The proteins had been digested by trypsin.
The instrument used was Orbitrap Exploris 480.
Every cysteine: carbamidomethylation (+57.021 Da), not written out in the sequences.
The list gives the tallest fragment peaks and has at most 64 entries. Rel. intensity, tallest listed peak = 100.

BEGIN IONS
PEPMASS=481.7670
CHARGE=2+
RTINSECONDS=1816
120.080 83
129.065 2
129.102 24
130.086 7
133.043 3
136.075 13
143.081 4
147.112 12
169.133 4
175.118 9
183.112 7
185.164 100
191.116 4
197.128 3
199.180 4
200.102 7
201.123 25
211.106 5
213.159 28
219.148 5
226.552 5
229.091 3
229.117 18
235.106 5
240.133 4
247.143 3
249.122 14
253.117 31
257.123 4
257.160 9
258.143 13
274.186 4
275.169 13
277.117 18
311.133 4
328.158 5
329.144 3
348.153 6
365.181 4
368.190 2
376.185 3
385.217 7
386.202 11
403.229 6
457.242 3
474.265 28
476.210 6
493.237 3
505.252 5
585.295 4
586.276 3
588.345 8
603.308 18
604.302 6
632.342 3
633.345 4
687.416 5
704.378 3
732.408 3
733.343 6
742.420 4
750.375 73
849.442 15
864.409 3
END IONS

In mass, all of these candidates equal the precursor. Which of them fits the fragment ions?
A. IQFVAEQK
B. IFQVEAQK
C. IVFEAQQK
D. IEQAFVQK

The answer is C, IVFEAQQK.

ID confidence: 99%
Fragment matches: 147.112 (y(1)) | 275.169 (y(2)) | 403.229 (y(3)) | 474.265 (y(4)) | 603.308 (y(5)) | 750.375 (y(6)) | 849.442 (y(7)) | 213.159 (b(2)) | 129.102 (y(1)-18) | 130.086 (y(1)-17) | 257.160 (y(2)-18) | 258.143 (y(2)-17) | 385.217 (y(3)-18) | 386.202 (y(3)-17) | 457.242 (y(4)-17) | 585.295 (y(5)-18) | 586.276 (y(5)-17) | 733.343 (y(6)-17) | 185.164 (a(2)) | 200.102 (int AQ) | 219.148 (int VF-28) | 247.143 (int VF) | 249.122 (int FE-28) | 257.123 (int QQ) | 277.117 (int FE) | 311.133 (int EAQ-18) | 328.158 (int AQQ) | 329.144 (int EAQ) | 348.153 (int FEA) | 376.185 (int VFE) | 476.210 (int FEAQ) | 120.080 (immonium F)